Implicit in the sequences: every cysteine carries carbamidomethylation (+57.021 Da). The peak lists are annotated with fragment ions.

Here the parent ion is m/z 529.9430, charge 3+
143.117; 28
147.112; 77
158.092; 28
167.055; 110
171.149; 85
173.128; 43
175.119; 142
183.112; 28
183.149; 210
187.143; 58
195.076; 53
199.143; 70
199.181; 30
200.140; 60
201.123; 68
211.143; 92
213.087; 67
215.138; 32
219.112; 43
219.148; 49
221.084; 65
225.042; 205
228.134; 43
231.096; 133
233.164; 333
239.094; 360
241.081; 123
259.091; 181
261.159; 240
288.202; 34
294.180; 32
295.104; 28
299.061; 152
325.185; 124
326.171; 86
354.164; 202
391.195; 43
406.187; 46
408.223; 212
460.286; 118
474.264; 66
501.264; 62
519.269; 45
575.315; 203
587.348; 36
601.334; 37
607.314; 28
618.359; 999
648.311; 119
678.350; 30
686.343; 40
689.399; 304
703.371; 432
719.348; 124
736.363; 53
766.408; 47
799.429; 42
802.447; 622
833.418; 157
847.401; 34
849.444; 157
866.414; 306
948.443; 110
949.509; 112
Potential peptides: not identified

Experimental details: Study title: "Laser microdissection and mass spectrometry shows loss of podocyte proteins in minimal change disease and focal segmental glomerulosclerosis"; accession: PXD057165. organism=Homo sapiens. Experimental condition: material: kidney glomeruli (laser-microdissected, FFPE biopsy); clinical group: membranous nephropathy. Proteins were proteolysed with trypsin. Recorded on Q Exactive.